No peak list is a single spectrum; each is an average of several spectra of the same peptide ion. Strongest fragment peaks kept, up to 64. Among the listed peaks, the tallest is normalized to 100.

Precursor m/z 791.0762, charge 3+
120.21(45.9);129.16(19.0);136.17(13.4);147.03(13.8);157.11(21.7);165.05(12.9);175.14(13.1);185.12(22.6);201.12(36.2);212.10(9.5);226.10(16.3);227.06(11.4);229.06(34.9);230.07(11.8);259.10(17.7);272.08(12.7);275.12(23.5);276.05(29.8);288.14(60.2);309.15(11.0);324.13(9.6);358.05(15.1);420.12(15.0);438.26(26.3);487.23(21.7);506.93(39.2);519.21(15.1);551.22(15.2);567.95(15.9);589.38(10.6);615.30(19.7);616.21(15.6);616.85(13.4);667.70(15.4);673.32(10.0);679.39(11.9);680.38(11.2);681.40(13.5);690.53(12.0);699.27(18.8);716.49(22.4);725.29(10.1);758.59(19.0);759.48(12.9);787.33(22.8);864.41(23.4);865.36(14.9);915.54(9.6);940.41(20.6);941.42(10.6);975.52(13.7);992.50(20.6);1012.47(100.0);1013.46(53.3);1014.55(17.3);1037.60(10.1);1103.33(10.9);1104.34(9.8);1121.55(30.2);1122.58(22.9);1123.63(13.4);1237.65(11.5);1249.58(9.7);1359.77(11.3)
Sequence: VEEEVKPEPPPQPQGDLVDLR (99%)
Elemental formula: C104H167N27O36; Intensity explained: 44%
Matched peaks:
120.21(45.9) <none>;129.16(19.0) <none>;136.17(13.4) <none>;147.03(13.8) <none>;157.11(21.7) <none>;165.05(12.9) <none>;175.14(13.1) <y1+>;185.12(22.6) <none>;201.12(36.2) <a2+>;212.10(9.5) <none>;226.10(16.3) <none>;227.06(11.4) <none>;229.06(34.9) <b2+>;230.07(11.8) <none>;259.10(17.7) <none>;272.08(12.7) <none>;275.12(23.5) <none>;276.05(29.8) <none>;288.14(60.2) <y2+>;309.15(11.0) <none>;324.13(9.6) <none>;358.05(15.1) <b3+>;420.12(15.0) <none>;438.26(26.3) <none>;487.23(21.7) <b4+>;506.93(39.2) <y9++>;519.21(15.1) <b9++>;551.22(15.2) <none>;567.95(15.9) <b10++>;589.38(10.6) <none>;615.30(19.7) <y5+>;616.21(15.6) <none>;616.85(13.4) <none>;667.70(15.4) <y12++>;673.32(10.0) <none>;679.39(11.9) <none>;680.38(11.2) <none>;681.40(13.5) <none>;690.53(12.0) <none>;699.27(18.8) <none>;716.49(22.4) <y13++>;725.29(10.1) <none>;758.59(19.0) <none>;759.48(12.9) <none>;787.33(22.8) <y7+>;864.41(23.4) <none>;865.36(14.9) <none>;915.54(9.6) <y8+>;940.41(20.6) <b8+>;941.42(10.6) <b8+ iso1>;975.52(13.7) <none>;992.50(20.6) <none>;1012.47(100.0) <y9+>;1013.46(53.3) <y9+ iso1>;1014.55(17.3) <none>;1037.60(10.1) <b9+>;1103.33(10.9) <none>;1104.34(9.8) <none>;1121.55(30.2) <none>;1122.58(22.9) <none>;1123.63(13.4) <none>;1237.65(11.5) <y11+>;1249.58(9.7) <none>;1359.77(11.3) <b12+>

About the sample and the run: The analysed material came from Zea mays. Fragment ions were generated by HCD. The fragment scans are low resolution (about ±0.5 m/z).